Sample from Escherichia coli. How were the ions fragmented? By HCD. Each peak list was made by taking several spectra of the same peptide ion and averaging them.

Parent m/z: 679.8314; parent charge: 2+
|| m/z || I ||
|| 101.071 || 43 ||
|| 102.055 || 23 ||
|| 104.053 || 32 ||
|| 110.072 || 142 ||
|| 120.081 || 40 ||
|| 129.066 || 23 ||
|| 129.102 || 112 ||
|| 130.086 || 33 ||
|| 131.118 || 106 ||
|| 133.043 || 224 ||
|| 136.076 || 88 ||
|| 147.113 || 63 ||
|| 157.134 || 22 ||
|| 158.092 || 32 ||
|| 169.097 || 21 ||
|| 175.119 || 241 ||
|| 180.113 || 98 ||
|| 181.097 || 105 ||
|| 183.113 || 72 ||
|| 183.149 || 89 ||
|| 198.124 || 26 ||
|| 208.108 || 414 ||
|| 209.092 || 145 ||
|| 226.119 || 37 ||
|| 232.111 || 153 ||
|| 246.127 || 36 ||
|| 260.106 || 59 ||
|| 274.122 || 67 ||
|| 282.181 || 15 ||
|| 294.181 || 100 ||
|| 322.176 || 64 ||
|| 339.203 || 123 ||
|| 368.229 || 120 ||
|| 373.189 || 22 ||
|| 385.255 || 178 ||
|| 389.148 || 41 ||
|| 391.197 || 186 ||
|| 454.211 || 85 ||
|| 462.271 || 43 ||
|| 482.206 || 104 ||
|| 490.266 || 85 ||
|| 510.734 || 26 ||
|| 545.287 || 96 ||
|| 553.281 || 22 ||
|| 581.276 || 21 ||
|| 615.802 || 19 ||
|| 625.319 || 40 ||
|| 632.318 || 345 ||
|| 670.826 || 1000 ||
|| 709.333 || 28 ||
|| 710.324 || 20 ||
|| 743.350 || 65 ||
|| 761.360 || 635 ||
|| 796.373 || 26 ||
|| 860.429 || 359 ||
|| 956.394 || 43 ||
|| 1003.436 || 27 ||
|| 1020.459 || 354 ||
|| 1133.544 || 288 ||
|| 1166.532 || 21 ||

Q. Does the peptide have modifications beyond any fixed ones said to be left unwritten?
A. Yes, record carbamidomethylation on C4 and carbamidomethylation on C8.

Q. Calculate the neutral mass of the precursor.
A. By the relation M = (m/z − 1.00728) × 2, M is 1357.648 Da.

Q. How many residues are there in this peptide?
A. The peptide has 11 residues.

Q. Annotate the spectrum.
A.
| m/z | ion |
|---|---|
| 175.119 | y1 +R |
| 385.255 | y3 +PL |
| 545.287 | y4 +C[Carbamidomethyl] |
| 632.318 | y5 +S |
| 761.360 | y6 +E |
| 860.429 | y7 +V |
| 1020.459 | y8 +C[Carbamidomethyl] |
| 510.734 | y8++ |
| 1133.544 | y9 +I |
| 615.802 | y10++ +P |
| 226.119 | b2 +QP |
| 339.203 | b3 +I |
| 158.092 | y1-NH3 |
| 368.229 | y3-NH3 |
| 743.350 | y6-H2O |
| 1003.436 | y8-NH3 |
| 208.108 | b2-H2O |
| 209.092 | b2-NH3 |
| 322.176 | b3-NH3 |
| 482.206 | b4-NH3 |
| 581.276 | b5-NH3 |
| 709.333 | b6-H2O |
| 710.324 | b6-NH3 |
| 796.373 | b7-H2O |
| 956.394 | b8-H2O |
| 1166.532 | b10-H2O |
| 101.071 | a1 |
| 198.124 | a2 |
| 670.826 | p-H2O++ |
| 232.111 | int. C[Carbamidomethyl]V-CO |
| 246.127 | int. IC[Carbamidomethyl]-CO |
| 260.106 | int. C[Carbamidomethyl]V |
| 274.122 | int. IC[Carbamidomethyl] |
| 373.189 | int. IC[Carbamidomethyl]V |
| 389.148 | int. C[Carbamidomethyl]VE |
| 102.055 | immonium E |
| 133.043 | immonium C(cam) |

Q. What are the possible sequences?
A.
1. QPIC[Carbamidomethyl]VESC[Carbamidomethyl]PLR | 0.99

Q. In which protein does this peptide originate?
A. Probable anaerobic dimethyl sulfoxide reductase chain YnfG (ynfG, P0AAJ1), residues 138 to 148.

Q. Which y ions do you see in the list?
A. y1, y3, y4, y5, y6, y7, y8, y9 and y10.